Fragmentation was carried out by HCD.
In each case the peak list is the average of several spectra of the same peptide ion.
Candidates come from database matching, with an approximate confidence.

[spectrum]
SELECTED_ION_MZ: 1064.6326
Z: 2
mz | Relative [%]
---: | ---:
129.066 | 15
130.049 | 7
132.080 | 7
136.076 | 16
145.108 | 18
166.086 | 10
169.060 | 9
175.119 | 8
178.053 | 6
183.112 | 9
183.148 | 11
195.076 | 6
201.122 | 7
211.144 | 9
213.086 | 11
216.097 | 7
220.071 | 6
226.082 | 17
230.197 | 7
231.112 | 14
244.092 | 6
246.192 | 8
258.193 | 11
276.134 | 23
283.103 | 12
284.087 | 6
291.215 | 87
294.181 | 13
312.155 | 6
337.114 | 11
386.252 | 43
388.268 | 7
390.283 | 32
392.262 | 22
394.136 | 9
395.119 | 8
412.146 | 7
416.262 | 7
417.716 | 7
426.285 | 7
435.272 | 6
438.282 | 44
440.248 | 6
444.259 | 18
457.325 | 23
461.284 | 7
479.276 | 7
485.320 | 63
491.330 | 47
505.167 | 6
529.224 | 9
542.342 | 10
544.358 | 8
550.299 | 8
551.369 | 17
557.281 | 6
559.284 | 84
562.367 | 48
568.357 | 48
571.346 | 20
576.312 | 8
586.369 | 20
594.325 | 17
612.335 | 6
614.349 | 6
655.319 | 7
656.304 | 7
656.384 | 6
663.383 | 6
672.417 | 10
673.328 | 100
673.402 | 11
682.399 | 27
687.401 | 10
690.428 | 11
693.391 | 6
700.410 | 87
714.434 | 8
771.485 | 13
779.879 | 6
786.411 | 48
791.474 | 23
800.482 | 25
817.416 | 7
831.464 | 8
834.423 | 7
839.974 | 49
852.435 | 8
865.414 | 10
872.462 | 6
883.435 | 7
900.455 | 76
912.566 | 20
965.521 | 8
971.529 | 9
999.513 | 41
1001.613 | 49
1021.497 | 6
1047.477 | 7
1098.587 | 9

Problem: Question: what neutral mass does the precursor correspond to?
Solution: Neutral mass = 2 × (m/z − 1.00728) = 2127.251 Da.

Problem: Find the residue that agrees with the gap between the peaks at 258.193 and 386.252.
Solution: Peak-to-peak difference 128.059; matches glutamine (Q), residue mass 128.059.

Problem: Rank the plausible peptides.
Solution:
1) [+144.1021]-LQVTNVLSQPLTQATVK[+144.1021] (prob. 0.99)

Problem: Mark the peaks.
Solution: 145.11 tag ion, 230.20 a1, 258.19 b1, 291.22 y1, 386.25 b2, 390.28 y2, 440.25 internal QPLT, 457.33 a3, 485.32 b3, 491.33 y3, 544.36 y4-H2O, 562.37 y4, 568.36 b4-H2O, 586.37 b4, 612.34 internal PLTQAT, 672.42 y5-H2O, 673.40 y5-NH3, 682.40 b5-H2O, 690.43 y5, 700.41 b5, 791.47 y6, 912.57 b7, 1001.61 y8